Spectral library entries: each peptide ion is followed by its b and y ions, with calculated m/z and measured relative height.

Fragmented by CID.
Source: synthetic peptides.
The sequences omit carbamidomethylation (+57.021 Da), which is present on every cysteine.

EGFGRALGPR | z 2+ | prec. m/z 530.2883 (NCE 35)
465.767 [100] y9^2
513.314 [19] y5
329.193 [13] y3
442.277 [7] y4
731.383 [6] b7
788.405 [4] b8
885.458 [4] b9
547.262 [3] b5
272.172 [2] y2
175.119 [2] y1
437.256 [2] y8^2
618.299 [1] b6
443.233 [1] b9^2
363.722 [1] y7^2
187.071 [1] b2
257.161 [1] y5^2
335.211 [1] y6^2
726.437 [1] y7
334.140 [1] b3
669.415 [1] y6
391.161 [1] b4
274.135 [1] b5^2
930.527 [1] y9
366.195 [1] b7^2
873.505 [1] y8

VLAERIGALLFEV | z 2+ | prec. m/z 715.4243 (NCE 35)
656.885 [100] b12^2
1036.651 [87] b10
923.567 [62] b9
1183.720 [50] b11
394.197 [34] y3
507.281 [32] y4
682.425 [32] b6
810.483 [26] b8
592.364 [24] b11^2
620.365 [24] y5
739.446 [19] b7
691.403 [18] y6
569.341 [15] b5
609.348 [13] y11^2
665.890 [13] y12^2
518.829 [12] b10^2
748.424 [12] y7
861.508 [11] y8
1017.609 [7] y9
247.129 [6] y2
1146.652 [6] y10
1217.689 [5] y11
462.287 [4] b9^2
370.227 [2] b7^2
284.197 [2] b3
413.239 [2] b4
1312.762 [1] b12
213.160 [1] b2
1330.773 [1] y12

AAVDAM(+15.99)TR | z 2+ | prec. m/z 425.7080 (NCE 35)
354.671 [100] y6^2
609.266 [68] y5
708.334 [46] y6
494.239 [17] y4
242.150 [16] b3
390.189 [12] y7^2
143.081 [11] b2
357.177 [9] b4
575.249 [9] b6
276.167 [8] y2
175.119 [7] y1
676.297 [3] b7
305.137 [1] y5^2
779.372 [1] y7

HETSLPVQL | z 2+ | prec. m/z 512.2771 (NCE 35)
446.730 [100] b8^2
568.273 [67] b5
456.282 [49] y4
382.701 [29] b7^2
764.394 [28] b7
569.366 [17] y5
333.166 [14] b6^2
260.160 [11] y2
892.452 [11] b8
455.188 [2] b4
665.325 [2] b6
359.229 [1] y3
228.098 [1] b4^2
267.109 [1] b2
757.445 [1] y7
656.398 [1] y6
284.640 [1] b5^2
886.488 [1] y8

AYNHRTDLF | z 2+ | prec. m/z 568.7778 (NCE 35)
486.210 [100] b4
486.238 [100] b8^2
429.696 [72] b7^2
451.728 [27] y7^2
651.346 [18] y5
788.405 [16] y6
902.448 [15] y7
495.245 [15] y4
533.259 [14] y8^2
858.385 [10] b7
235.108 [6] b2
279.170 [5] y2
642.311 [5] b5
394.706 [4] y6^2
971.469 [3] b8
743.358 [2] b6
166.086 [1] y1
321.659 [1] b5^2
394.197 [1] y3
349.151 [1] b3
372.183 [1] b6^2
326.177 [1] y5^2
1065.511 [1] y8

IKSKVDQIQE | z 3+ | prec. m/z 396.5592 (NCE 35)
520.809 [100] b9^2
456.779 [25] b8^2
457.313 [12] b4
148.060 [12] y1
242.186 [2] b2
276.119 [1] y2
799.467 [1] b7
336.208 [1] b6^2
671.409 [1] b6
400.237 [1] b7^2
389.203 [1] y3
537.793 [1] y9^2
556.382 [1] b5
473.746 [1] y8^2
278.694 [1] b5^2
517.262 [1] y4
329.218 [1] b3
229.160 [1] b4^2
912.551 [1] b8
430.230 [1] y7^2
165.113 [1] b3^2
632.289 [1] y5
731.357 [1] y6